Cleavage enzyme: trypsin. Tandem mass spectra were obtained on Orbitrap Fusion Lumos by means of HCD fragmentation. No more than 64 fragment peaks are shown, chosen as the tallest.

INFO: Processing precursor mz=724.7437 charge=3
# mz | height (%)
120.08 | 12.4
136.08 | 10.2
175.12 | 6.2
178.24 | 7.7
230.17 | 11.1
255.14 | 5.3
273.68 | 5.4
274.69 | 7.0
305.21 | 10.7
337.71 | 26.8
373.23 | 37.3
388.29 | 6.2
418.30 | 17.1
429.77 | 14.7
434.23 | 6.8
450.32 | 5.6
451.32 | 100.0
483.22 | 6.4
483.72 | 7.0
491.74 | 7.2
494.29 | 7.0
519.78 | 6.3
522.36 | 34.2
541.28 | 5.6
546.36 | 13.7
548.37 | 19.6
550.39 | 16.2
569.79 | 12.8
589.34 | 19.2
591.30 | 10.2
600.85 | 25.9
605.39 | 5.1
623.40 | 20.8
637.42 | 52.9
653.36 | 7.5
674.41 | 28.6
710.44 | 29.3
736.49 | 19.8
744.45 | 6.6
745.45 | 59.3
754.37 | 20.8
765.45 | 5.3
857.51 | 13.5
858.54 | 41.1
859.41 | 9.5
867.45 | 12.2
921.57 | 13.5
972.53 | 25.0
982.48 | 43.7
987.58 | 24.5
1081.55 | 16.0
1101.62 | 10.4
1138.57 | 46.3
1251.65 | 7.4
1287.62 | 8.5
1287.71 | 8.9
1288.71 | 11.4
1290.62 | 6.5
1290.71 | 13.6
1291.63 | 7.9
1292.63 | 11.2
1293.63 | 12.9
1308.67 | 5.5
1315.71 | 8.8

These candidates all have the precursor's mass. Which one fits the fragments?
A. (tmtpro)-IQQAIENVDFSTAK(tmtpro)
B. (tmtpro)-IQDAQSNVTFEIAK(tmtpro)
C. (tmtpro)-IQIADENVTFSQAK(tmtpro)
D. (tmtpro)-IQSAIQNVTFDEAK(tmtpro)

Choice A, (tmtpro)-IQQAIENVDFSTAK(tmtpro).

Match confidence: high
Identified fragments: 120.08 = Imm-F, 305.21 = whole tag, 418.30 = b1, 451.32 = y1, 522.36 = y2, 546.36 = b2, 605.39 = y3-H2O, 623.40 = y3, 674.41 = b3, 710.44 = y4, 745.45 = b4, 857.51 = y5, 858.54 = b5, 972.53 = y6, 987.58 = b6, 1101.62 = b7, 1315.71 = b9